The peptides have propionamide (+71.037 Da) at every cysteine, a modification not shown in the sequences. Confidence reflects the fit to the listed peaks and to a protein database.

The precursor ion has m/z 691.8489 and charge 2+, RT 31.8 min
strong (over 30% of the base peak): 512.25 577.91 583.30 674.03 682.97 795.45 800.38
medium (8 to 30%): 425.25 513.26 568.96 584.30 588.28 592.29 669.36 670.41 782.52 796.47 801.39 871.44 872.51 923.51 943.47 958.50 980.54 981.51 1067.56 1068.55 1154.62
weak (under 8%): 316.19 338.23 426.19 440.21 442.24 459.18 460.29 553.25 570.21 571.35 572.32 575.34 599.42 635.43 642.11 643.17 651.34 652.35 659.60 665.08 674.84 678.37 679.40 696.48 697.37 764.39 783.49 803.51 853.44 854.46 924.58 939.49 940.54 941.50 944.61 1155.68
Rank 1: LDSSGQVIASSYR
Confidence: 99%
Mods: none; Elemental formula: C58H95N17O22; Share of listed intensity explained: 76%; Backbone bonds with an ion: 11 of 12; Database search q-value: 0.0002; Measured neutral mass: 1381.683 Da
Fragment assignments: 316.19 [b3], 338.23 [y2], 425.25 [y3], 426.19 [y3 M+1], 442.24 [b5-H2O], 512.25 [y4], 513.26 [y4 M+1], 568.96 [y11-H2O++], 570.21 [b6-H2O], 577.91 [y11++], 583.30 [y5], 584.30 [y5 M+1], 588.28 [b6], 635.43 [y12++], 669.36 [b7-H2O], 678.37 [y6-H2O], 679.40 [y6-NH3], 682.97 [parent-H2O++], 696.48 [y6], 795.45 [y7], 796.47 [y7 M+1], 800.38 [b8], 801.39 [b8 M+1], 853.44 [b9-H2O], 871.44 [b9], 872.51 [b9 M+1], 923.51 [y8], 924.58 [y8 M+1], 940.54 [b10-H2O], 958.50 [b10], 980.54 [y9], 981.51 [y9 M+1], 1067.56 [y10], 1068.55 [y10 M+1], 1154.62 [y11], 1155.68 [y11 M+1]

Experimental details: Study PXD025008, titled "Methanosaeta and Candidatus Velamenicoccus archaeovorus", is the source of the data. Sample conditions: run type: fraction series; organism: Methanosaeta and Candidatus Velamenicoccus archaeovorus (enrichment culture); material: cells; medium: methanogenic medium with limonene as carbon source; extract: 10 000 S pellet (10kS cells); fraction: gel slice 02. Enzyme: trypsin. Acquisition: CID on LTQ Orbitrap Velos. Expect fragment mass errors of up to 0.5 m/z.